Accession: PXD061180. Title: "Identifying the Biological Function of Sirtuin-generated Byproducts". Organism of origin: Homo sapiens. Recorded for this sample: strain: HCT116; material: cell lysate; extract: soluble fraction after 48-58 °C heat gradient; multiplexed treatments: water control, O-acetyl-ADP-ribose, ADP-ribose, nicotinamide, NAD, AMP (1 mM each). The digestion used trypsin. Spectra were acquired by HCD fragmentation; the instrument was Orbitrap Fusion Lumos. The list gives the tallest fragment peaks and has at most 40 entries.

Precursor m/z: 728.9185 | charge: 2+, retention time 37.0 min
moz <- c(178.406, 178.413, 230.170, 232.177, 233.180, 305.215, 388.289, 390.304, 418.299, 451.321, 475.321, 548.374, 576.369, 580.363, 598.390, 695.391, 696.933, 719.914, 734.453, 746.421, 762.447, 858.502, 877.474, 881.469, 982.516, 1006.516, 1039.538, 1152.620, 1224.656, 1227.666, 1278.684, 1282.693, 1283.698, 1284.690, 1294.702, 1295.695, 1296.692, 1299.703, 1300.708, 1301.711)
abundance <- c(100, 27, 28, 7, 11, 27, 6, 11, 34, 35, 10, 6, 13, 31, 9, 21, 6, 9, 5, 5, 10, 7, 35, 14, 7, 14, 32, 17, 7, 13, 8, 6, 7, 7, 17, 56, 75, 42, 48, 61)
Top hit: (+304.21)-LGTWDEK(+304.21)
Reliability: 90%
Next best: (+304.21)-IGTWDEK(+304.21) (5%)
Error: +0.4 ppm | Matched intensity: 36% | Residues whose order the peaks leave open: none
Labelled peaks (best match):
305.22	whole tag
390.30	a1
418.30	b1
451.32	y1
475.32	b2
548.37	a3
576.37	b3
580.36	y2
695.39	y3
719.91	parent-18^2
734.45	a4
762.45	b4
877.47	b5
881.47	y4
982.52	y5
1006.52	b6
1039.54	y6